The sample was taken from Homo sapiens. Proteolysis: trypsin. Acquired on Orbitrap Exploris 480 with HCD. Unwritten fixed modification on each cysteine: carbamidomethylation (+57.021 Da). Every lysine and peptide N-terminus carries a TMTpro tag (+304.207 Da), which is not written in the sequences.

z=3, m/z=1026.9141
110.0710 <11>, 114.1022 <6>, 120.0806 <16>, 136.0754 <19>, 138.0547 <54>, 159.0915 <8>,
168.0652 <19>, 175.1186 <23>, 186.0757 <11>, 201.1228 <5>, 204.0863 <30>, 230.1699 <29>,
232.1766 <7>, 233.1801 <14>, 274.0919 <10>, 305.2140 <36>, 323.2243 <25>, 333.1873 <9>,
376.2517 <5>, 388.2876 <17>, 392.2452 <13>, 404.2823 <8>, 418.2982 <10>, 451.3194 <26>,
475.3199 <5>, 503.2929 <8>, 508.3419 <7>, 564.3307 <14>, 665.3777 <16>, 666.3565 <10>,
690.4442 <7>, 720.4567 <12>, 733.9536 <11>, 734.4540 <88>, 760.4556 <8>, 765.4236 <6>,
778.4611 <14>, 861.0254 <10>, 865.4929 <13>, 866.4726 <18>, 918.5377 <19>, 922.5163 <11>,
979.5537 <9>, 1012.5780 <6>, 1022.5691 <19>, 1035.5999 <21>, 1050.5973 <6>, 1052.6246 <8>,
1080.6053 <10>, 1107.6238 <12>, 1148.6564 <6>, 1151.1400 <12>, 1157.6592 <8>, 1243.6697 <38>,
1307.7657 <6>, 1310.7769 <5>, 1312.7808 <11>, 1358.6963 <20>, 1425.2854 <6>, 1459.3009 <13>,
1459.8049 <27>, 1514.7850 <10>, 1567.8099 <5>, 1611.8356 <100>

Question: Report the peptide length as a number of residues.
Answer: Length: 24 residues.

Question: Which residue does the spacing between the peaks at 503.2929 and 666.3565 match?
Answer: Gap 163.0636: tyrosine (Y), residue mass 163.0633.

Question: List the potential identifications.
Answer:
* STATISGLKPGVDYTITVYAVTGR 0.99

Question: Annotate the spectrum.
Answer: 1611.8356 (y15), 734.4540 (b9(2+)), 1243.6697 (y11), 305.2140 (tag ion), 175.1186 (y1), 1035.5999 (b8), 1358.6963 (y12), 1022.5691 (y16(2+)), 918.5377 (b13(2+)), 136.0754 (immonium Y), 866.4726 (y8), 665.3777 (b4), 778.4611 (b5), 564.3307 (b3), 865.4929 (b6), 392.2452 (b1), 1151.1400 (y19(2+)), 1107.6238 (y18(2+)), 922.5163 (b7), 666.3565 (y6), 1080.6053 (y10), 861.0254 (b12(2+)), 1514.7850 (y14), 979.5537 (y9), 333.1873 (y3), 503.2929 (y5), 1157.6592 (b17(2+)), 760.4556 (b5-18), 690.4442 (internal-SGLK), 1148.6564 (b17-18(2+)), 765.4236 (y7), 1050.5973 (b15(2+)), 201.1228 (internal-IS)

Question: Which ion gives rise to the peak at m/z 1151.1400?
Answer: Ion y19(2+) is the peak at m/z 1151.1400: the last 19 residues (SGLKPGVDYTITVYAVTGR), charge 2+.

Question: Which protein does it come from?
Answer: Fibronectin (FN1, P02751), residues 1592 to 1615.

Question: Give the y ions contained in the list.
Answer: y1, y3, y5, y6, y7, y8, y9, y10, y11, y12, y14, y15, y16, y18 and y19.